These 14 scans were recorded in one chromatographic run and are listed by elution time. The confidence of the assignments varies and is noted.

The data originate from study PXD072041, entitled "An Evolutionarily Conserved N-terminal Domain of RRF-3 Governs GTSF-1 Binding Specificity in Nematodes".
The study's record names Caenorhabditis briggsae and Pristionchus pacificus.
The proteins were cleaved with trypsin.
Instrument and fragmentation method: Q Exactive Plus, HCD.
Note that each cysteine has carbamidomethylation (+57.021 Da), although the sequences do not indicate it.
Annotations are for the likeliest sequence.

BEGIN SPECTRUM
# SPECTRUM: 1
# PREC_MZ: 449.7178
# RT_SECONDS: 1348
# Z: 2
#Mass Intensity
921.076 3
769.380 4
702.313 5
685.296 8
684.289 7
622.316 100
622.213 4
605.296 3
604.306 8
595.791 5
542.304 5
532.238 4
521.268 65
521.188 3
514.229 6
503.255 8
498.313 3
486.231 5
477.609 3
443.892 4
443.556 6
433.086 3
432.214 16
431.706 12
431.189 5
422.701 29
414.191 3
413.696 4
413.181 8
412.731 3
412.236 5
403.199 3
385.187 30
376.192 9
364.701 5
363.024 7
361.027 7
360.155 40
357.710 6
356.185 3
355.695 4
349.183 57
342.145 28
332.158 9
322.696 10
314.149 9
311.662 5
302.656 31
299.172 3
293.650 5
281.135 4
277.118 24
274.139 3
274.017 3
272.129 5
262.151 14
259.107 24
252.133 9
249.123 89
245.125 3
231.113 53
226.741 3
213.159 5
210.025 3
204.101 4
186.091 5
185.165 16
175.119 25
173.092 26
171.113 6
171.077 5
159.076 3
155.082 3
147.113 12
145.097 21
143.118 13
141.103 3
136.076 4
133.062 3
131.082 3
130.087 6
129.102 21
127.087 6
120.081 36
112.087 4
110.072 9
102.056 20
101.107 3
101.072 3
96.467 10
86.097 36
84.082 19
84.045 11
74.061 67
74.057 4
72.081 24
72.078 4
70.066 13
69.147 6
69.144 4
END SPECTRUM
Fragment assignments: 622.316 y6 | 249.123 a2 | 74.061 immonium T | 521.268 y5 | 349.183 y3 | 360.155 b3-H2O | 120.081 immonium F | 302.656 y6-H2O^2 | 173.092 int(TA) | 175.119 y1 | 259.107 b2-H2O | 277.118 b2 | 145.097 int(TA-CO) | 102.056 a1 | 262.151 y2 | 84.045 immonium E-H2O | 252.133 y5-H2O^2 | 332.158 y3-NH3 | 376.192 y7-H2O^2 | 604.306 y6-H2O | 503.255 y5-H2O | 311.662 y6^2 | 431.189 b4-H2O | 532.238 b5-H2O | 769.380 y7 | 112.087 immonium R-NH3 | 155.082 int(TA-H2O) | 245.125 y2-NH3 | 274.139 int(TAT)
Plausible peptides:
  EFTATSSR 95%
Precursor error: +2.0 ppm
From protein: Staphylococcal nuclease domain-containing protein 1 (WBGene00092442, A0A2A6B5U6)

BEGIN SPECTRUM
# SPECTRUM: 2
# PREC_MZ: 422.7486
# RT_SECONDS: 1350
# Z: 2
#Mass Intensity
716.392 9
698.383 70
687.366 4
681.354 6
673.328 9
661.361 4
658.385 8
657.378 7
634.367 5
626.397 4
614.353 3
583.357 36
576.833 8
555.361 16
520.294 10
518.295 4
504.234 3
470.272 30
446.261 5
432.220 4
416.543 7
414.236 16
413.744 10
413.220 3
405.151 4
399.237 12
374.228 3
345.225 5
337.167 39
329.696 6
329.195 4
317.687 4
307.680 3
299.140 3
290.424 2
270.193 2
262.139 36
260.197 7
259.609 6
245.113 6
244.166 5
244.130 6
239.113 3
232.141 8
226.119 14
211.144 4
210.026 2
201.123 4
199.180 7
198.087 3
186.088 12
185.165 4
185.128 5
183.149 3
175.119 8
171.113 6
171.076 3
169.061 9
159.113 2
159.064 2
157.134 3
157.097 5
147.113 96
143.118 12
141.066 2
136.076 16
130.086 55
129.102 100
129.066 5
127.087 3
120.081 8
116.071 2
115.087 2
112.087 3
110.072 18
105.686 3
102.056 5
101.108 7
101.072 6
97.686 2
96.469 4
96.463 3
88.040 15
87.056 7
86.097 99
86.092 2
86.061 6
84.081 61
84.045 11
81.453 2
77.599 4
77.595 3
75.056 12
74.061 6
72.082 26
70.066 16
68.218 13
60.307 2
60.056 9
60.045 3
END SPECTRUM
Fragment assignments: 129.102 y1-H2O | 86.097 immonium L/I | 147.113 y1 | 698.383 b6 | 84.081 immonium K-NH3 | 130.086 y1-NH3 | 583.357 b5 | 262.139 y2 | 470.272 b4 | 555.361 a5 | 414.236 precursor-NH3^2 | 88.040 immonium D | 399.237 b3 | 84.045 immonium E-H2O | 413.744 precursor-H2O^2 | 101.108 immonium K | 244.130 y2-H2O | 681.354 b6-NH3 | 245.113 y2-NH3 | 185.128 int(AL) | 102.056 immonium E | 446.261 y4 | 112.087 immonium R-NH3 | 157.134 int(AL-CO) | 270.193 b2
Plausible peptides:
  RIEALDK 45%

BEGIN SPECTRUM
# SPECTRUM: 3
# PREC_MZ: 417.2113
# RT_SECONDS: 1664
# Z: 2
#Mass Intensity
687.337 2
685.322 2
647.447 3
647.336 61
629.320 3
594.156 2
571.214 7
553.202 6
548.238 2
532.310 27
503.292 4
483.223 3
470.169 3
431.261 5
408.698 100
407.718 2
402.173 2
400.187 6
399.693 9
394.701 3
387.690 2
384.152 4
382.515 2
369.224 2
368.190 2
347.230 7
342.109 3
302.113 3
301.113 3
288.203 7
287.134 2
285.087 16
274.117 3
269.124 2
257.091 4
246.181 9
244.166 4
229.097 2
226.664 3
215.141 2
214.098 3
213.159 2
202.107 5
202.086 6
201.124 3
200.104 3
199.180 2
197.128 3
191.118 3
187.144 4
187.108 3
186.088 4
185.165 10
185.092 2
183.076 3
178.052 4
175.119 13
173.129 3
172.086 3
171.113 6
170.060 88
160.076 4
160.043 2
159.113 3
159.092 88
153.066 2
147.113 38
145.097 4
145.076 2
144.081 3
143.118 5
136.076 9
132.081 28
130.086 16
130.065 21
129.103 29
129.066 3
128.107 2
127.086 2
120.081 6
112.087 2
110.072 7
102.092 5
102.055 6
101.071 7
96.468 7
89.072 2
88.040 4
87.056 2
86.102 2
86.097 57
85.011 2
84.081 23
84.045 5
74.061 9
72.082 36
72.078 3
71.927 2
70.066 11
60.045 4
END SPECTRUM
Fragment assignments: 408.698 precursor-NH3^2 | 159.092 immonium W | 647.336 y6 | 147.113 y1 | 72.082 immonium V | 129.103 y1-H2O | 532.310 y5 | 84.081 immonium K-NH3 | 130.086 y1-NH3 | 246.181 y2 | 74.061 immonium T | 571.214 b5-NH3 | 347.230 y3 | 101.071 immonium Q | 84.045 immonium Q-NH3 | 88.040 immonium D | 186.088 int(GQ) | 302.113 b2 | 629.320 y6-H2O | 301.113 int(DGQ) | 201.124 int(TV) | 173.129 int(TV-CO) | 470.169 b4-NH3 | 274.117 a2 | 269.124 int(GQT-H2O) | 287.134 int(GQT)
Plausible peptides:
  WDGQTVK 80%

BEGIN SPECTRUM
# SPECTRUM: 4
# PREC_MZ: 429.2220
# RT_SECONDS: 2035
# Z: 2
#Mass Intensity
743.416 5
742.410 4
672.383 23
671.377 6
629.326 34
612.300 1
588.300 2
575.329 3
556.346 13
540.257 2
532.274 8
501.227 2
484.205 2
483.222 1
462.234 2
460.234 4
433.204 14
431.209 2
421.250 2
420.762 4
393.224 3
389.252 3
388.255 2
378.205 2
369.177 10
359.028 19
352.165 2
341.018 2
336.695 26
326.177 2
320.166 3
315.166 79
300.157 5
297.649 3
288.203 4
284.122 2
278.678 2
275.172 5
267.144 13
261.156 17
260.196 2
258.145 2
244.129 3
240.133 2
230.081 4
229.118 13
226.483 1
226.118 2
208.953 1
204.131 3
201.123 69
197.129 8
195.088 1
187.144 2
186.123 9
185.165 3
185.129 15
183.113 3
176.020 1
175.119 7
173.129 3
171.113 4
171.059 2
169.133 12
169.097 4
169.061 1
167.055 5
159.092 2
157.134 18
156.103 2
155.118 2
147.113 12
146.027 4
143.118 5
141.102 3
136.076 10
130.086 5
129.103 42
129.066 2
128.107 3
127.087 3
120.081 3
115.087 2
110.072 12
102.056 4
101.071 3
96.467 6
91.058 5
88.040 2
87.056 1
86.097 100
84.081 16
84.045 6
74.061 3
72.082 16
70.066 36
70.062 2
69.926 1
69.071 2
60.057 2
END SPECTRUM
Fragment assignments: 86.097 immonium L/I | 315.166 y6^2 | 201.123 a2 | 129.103 y1-H2O | 70.066 immonium P | 629.326 y6 | 261.156 y2 | 84.081 immonium K-NH3 | 72.082 immonium V | 433.204 y4 | 229.118 b2 | 147.113 y1 | 169.133 int(PV-CO) | 369.177 int(PVGD) | 532.274 y5 | 197.129 int(PV) | 130.086 y1-NH3 | 742.410 y7 | 244.129 y2-NH3 | 88.040 a1 | 612.300 y6-NH3 | 87.056 immonium N | 483.222 int(PVGDN)
Plausible peptides:
  DLPVGDNK 95%
Precursor error: +0.5 ppm
From protein: Cytoplasmic aconitate hydratase (WBGene00108253, A0A2A6D1A6)

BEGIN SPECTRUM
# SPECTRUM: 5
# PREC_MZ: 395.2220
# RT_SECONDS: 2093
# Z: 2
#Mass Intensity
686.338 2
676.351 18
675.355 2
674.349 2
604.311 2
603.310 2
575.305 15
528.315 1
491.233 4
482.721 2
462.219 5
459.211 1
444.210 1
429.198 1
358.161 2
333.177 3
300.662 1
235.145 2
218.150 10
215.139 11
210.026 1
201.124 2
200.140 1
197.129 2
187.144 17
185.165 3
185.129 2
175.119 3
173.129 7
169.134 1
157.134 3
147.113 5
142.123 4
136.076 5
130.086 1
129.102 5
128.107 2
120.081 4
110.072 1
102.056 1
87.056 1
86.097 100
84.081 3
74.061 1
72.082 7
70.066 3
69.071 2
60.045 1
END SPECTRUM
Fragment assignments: 86.097 immonium L/I | 676.351 y6 | 187.144 a2 | 575.305 y5 | 215.139 b2 | 218.150 y2 | 129.102 y1-H2O | 147.113 y1 | 462.219 y4 | 333.177 y3 | 84.081 immonium K-NH3 | 197.129 b2-H2O | 358.161 int(IED) | 201.124 y2-NH3 | 130.086 y1-NH3 | 200.140 y2-H2O | 444.210 y4-H2O | 74.061 immonium T | 459.211 int(TIED) | 102.056 immonium E | 429.198 int(IEDA)
Plausible peptides:
  ITIEDAK 95%
Precursor error: +1.9 ppm
From protein: choline-phosphate cytidylyltransferase (WBGene00304995, A0A8R1Z8J4)

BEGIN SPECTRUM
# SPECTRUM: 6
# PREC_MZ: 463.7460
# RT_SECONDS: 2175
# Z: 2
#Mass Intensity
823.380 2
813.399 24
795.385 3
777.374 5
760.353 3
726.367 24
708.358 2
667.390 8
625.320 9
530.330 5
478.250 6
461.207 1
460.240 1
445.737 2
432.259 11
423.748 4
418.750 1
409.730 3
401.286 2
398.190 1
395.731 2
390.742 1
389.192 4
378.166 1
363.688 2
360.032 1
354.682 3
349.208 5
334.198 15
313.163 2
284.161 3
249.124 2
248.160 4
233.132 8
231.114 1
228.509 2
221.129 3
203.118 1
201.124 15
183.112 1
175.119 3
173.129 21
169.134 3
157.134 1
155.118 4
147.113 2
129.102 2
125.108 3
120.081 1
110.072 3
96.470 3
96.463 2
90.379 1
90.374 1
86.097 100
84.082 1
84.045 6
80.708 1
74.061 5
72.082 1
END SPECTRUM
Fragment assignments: 86.097 immonium L/I | 813.399 y7 | 726.367 y6 | 173.129 a2 | 201.124 b2 | 625.320 y5 | 478.250 y4 | 84.045 immonium E-H2O | 349.208 y3 | 74.061 immonium T | 248.160 y2 | 284.161 b3-H2O | 354.682 y6-H2O^2 | 221.129 int(TF-CO) | 795.385 y7-H2O | 147.113 y1 | 363.688 y6^2 | 249.124 int(TF) | 313.163 y5^2 | 129.102 y1-H2O | 708.358 y6-H2O | 120.081 immonium F | 183.112 b2-H2O | 460.240 y4-H2O | 378.166 int(TFE) | 231.114 y4-NH3^2 | 84.082 immonium K-NH3
Plausible peptides:
  LSTFETTK 99%
Precursor error: +1.9 ppm

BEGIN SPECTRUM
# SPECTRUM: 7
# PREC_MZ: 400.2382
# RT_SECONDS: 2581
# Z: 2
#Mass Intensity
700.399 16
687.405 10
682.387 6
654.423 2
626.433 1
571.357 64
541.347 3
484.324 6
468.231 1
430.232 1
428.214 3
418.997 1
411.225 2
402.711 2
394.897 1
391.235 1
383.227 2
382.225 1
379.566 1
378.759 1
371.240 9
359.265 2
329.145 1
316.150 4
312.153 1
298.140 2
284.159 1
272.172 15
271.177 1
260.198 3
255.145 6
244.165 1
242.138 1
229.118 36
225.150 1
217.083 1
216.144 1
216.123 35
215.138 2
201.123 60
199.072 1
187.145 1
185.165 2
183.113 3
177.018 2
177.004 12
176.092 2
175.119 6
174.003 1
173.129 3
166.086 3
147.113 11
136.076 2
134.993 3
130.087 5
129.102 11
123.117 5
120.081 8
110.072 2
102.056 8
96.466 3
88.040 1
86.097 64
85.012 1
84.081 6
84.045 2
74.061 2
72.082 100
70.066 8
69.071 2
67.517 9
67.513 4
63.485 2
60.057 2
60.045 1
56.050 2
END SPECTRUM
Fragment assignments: 72.082 immonium V | 86.097 immonium L/I | 571.357 y5 | 201.123 a2 | 229.118 b2 | 700.399 y6 | 272.172 y2 | 371.240 y3 | 102.056 immonium E | 70.066 immonium P | 682.387 y6-H2O | 255.145 y2-NH3 | 484.324 y4 | 175.119 y1 | 316.150 b3 | 84.045 immonium E-H2O | 298.140 b3-H2O | 411.225 b4-H2O | 60.045 immonium S | 217.083 int(ES) | 391.235 precursor-H2O^2 | 199.072 int(ES-H2O)
Plausible peptides:
  VESLVPR 95%
Precursor error: +2.4 ppm

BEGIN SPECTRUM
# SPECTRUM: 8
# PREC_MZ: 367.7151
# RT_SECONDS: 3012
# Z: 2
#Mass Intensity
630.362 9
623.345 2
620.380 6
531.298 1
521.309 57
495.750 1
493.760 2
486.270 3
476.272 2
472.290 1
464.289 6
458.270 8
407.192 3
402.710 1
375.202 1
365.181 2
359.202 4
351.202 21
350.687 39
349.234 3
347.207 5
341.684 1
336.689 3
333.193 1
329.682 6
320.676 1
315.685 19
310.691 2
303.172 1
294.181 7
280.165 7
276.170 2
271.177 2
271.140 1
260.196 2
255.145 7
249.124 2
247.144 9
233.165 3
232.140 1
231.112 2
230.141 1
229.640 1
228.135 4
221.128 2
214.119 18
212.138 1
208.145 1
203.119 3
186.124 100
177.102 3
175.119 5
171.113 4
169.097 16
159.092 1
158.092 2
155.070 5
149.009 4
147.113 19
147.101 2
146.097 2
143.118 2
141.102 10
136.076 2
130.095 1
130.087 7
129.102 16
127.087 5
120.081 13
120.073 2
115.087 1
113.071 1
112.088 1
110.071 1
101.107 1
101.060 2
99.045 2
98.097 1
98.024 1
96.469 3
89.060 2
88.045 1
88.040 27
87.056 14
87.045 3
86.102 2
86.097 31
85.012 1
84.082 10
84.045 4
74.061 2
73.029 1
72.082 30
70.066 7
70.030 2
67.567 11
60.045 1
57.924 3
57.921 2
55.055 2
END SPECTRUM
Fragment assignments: 186.124 a3 | 521.309 y5 | 86.097 immonium L/I | 72.082 immonium V | 147.113 y1 | 214.119 b3 | 129.102 y1-H2O | 87.056 a2 | 120.081 immonium F | 84.082 immonium K-NH3 | 130.087 y1-NH3 | 620.380 y6 | 464.289 y4 | 359.202 precursor-NH3^2 | 310.691 y6^2 | 260.196 y2 | 271.140 b4 | 101.107 immonium K | 375.202 int(GGFL)
Plausible peptides:
  GGVGGFLK 55%

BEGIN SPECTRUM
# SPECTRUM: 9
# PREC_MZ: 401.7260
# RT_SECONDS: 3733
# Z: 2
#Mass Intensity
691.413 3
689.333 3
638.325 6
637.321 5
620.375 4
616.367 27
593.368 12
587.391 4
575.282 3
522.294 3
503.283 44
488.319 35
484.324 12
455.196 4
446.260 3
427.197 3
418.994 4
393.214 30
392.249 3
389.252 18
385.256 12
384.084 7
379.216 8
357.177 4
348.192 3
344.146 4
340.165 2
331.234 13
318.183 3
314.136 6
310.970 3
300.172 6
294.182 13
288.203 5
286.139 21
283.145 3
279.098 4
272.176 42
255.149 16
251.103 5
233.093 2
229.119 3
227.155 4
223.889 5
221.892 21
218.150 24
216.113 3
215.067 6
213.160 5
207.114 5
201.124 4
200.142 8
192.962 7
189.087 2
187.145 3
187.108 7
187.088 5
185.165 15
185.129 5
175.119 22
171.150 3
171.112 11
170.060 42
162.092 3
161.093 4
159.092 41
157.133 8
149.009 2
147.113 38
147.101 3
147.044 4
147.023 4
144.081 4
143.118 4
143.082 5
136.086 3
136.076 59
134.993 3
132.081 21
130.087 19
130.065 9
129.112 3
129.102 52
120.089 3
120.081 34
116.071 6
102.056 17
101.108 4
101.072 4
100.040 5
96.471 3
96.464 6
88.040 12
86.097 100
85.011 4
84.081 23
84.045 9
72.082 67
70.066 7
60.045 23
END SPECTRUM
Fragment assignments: 86.097 immonium L/I | 129.102 y1-H2O | 503.283 y5 | 272.176 a2 | 159.092 immonium W | 147.113 y1 | 393.214 precursor-NH3^2 | 616.367 y6 | 218.150 y2 | 84.081 immonium K-NH3 | 286.139 int(IGD) | 130.087 y1-NH3 | 331.234 y3 | 88.040 immonium D | 638.325 b6-H2O | 300.172 b2 | 201.124 y2-NH3 | 357.177 int(GDLA) | 101.108 immonium K | 446.260 y4
Plausible peptides:
  WIGDLAK 98%
Precursor error: -1.3 ppm

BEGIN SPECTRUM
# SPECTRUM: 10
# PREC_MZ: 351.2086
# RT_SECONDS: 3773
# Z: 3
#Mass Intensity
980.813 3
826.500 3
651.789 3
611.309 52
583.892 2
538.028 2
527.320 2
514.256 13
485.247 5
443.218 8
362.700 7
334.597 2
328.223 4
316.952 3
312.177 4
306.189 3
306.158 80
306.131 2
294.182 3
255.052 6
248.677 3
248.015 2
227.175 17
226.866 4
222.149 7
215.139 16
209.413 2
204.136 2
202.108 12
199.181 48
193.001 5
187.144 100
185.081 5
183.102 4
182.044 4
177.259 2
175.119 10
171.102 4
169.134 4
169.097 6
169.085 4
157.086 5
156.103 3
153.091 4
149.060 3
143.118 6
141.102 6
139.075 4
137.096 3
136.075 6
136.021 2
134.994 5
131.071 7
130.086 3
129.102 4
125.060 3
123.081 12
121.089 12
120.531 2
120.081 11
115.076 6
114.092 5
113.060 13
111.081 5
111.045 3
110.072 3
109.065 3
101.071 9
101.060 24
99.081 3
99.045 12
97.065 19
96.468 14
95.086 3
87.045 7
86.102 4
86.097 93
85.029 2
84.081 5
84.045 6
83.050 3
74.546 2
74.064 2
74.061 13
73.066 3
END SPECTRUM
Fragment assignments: 187.144 a2 | 86.097 immonium L/I | 306.158 y5^2 | 611.309 y5 | 199.181 int(LI-CO) | 227.175 int(LI) | 215.139 b2 | 74.061 a1 | 514.256 y4 | 175.119 y1 | 443.218 y3 | 362.700 y6^2 | 169.097 int(PA) | 141.102 int(PA-CO) | 328.223 b3 | 312.177 y2 | 110.072 immonium H
Plausible peptides:
  TLIIPAMHR 95%
Precursor error: +3.0 ppm
From protein: Del-9 (WBGene00095216, A0A2A6CTU1)

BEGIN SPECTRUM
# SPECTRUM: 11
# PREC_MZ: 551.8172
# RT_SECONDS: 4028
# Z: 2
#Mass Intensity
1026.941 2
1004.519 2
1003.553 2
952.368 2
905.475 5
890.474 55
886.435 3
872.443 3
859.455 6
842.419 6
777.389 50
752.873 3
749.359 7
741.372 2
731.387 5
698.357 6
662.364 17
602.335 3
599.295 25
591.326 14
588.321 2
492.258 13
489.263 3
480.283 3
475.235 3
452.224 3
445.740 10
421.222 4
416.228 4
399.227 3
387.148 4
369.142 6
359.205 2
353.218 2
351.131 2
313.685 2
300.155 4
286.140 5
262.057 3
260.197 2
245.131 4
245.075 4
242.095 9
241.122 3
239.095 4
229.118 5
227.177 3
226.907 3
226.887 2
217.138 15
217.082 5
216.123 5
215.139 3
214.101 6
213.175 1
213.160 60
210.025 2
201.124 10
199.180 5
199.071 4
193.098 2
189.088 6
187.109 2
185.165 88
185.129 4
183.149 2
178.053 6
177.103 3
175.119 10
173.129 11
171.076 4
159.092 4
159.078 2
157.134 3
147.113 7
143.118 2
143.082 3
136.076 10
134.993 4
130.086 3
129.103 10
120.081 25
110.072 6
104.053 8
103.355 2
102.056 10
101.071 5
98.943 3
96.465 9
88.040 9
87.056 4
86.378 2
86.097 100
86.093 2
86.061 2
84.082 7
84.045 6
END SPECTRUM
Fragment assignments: none made
Plausible peptides: not identified

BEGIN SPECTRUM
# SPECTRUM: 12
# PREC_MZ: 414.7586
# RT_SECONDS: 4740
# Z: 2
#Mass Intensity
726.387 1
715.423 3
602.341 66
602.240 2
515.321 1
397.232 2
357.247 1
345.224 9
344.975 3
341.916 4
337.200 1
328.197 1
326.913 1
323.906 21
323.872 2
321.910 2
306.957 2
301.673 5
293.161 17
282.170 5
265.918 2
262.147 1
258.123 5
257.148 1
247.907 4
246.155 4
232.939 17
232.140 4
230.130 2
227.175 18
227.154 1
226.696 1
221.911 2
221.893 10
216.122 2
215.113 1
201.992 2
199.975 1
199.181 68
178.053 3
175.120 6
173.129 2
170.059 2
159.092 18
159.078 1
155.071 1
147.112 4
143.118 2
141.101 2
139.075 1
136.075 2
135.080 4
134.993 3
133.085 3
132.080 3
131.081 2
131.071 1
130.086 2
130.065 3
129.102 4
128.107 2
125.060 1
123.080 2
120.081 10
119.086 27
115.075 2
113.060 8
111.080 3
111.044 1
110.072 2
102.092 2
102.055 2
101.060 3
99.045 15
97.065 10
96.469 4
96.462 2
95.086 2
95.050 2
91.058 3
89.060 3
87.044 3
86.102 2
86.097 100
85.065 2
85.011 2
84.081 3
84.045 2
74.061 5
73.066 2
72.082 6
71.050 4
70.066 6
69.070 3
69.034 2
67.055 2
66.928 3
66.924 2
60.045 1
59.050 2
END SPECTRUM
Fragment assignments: 86.097 immonium L/I | 199.181 a2 | 602.341 y5 | 227.175 b2 | 159.092 immonium W | 293.161 y5-NH3^2 | 345.224 y3 | 175.120 y1 | 301.673 y5^2 | 258.123 int(WA) | 232.140 y2 | 715.423 y6 | 230.130 int(WA-CO) | 328.197 y3-NH3 | 215.113 y2-NH3
Plausible peptides:
  LIWAIGR 35%

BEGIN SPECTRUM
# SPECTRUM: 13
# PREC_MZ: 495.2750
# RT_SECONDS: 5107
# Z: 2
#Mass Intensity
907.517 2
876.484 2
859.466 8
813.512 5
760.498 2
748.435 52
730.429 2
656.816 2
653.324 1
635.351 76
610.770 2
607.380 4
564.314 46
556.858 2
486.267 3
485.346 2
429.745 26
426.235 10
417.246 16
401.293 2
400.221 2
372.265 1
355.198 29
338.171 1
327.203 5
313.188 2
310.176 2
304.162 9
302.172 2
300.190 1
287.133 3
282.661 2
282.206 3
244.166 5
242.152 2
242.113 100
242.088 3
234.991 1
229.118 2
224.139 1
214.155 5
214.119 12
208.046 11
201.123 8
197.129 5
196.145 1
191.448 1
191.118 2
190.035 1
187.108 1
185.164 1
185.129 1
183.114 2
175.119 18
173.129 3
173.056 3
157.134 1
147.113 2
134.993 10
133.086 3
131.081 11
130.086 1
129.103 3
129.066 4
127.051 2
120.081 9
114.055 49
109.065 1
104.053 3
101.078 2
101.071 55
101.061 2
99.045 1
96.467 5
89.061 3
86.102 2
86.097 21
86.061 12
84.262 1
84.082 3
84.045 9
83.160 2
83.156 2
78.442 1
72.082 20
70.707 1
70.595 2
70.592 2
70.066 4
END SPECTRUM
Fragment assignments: none made
Plausible peptides: none found

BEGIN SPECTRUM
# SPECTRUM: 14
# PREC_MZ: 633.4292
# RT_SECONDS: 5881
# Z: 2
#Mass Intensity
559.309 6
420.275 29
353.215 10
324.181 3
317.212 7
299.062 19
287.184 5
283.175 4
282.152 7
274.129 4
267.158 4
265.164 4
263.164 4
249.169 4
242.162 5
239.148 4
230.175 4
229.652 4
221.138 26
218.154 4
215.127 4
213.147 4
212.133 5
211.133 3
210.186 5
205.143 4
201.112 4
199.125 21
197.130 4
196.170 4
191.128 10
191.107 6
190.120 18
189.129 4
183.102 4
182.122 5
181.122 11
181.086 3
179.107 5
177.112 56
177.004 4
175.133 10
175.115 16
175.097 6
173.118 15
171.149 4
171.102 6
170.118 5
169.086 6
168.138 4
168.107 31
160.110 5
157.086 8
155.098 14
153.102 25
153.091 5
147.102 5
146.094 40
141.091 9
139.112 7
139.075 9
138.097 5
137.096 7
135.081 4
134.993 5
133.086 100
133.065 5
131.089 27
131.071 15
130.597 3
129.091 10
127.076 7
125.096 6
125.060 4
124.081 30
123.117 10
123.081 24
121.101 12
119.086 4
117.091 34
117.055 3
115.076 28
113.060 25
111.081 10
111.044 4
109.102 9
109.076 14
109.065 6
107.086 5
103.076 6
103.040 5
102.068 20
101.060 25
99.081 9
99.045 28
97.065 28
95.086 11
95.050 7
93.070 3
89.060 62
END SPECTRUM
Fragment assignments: none made
Plausible peptides: not identified